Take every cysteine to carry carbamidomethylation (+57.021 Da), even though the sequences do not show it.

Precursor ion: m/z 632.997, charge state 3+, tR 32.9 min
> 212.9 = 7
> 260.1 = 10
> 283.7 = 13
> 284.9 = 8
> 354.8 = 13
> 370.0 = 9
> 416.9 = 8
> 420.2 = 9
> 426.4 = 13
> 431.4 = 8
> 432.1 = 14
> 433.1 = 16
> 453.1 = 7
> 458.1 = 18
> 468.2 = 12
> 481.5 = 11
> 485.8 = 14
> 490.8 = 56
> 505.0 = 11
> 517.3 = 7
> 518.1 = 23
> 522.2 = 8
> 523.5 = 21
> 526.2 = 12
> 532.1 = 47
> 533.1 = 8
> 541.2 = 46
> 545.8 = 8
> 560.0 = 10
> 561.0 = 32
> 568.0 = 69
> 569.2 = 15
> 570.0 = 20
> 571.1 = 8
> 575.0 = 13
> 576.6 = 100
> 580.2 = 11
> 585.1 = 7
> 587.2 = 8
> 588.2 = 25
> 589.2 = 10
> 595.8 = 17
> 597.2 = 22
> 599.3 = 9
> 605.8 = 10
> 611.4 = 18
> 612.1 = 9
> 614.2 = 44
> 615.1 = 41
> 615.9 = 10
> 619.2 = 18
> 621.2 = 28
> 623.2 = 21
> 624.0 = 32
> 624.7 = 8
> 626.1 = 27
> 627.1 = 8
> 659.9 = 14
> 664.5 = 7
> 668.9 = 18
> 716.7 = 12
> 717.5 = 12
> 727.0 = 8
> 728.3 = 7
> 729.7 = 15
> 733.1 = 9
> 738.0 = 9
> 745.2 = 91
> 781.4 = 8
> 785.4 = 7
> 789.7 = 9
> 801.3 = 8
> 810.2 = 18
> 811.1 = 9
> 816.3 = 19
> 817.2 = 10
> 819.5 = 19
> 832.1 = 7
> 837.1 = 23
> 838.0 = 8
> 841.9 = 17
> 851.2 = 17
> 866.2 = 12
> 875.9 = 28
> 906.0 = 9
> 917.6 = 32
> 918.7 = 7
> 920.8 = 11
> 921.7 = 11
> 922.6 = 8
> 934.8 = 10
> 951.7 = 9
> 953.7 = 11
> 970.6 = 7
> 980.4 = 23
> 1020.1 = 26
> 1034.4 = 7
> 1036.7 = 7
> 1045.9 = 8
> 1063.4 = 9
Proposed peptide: GNKHDADLETAIAETALK
Match confidence: firm
Elemental formula: C80H133N23O30
Calculated monoisotopic mass: 1895.9589 Da
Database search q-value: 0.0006
Source protein: Phosphate-specific transport system accessory protein PhoU (C8U37_106143, A0A2T5IMG2)
Organism: Trichococcus patagoniensis
Order taken from the database: N2-A6, I12-A13, T15-A16
Annotated peaks: 260.1 y2; 432.1 y4; 561.0 y5; 745.2 y7; 816.3 y8; 917.6 y9; 580.2 y11++; 614.2 y17+++; 623.2 b6; 851.2 b8; 426.4 b8++; 980.4 b9; 490.8 b9++; 541.2 b10++; 576.6 b11++; 668.9 b13++; 819.5 b16++; 875.9 b17++; 728.3 y7-NH3; 664.5 y13-H2O++; 532.1 b10-H2O++; 568.0 b11-H2O++; 817.2 y8 iso1; 918.7 y9 iso1

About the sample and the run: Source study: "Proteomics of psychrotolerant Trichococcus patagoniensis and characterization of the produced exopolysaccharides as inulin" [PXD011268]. The sample was taken from Trichococcus patagoniensis. Recorded for this sample: strain: DSM 18806T; material: cells; treatment: growth at 30 °C; extract: French press lysate, in-gel tryptic digest; fraction: gel slice c. Proteins were subjected to digestion with trypsin. MS2 spectra: CID, acquired on LTQ Orbitrap. Expect fragment mass errors of up to 0.5 m/z.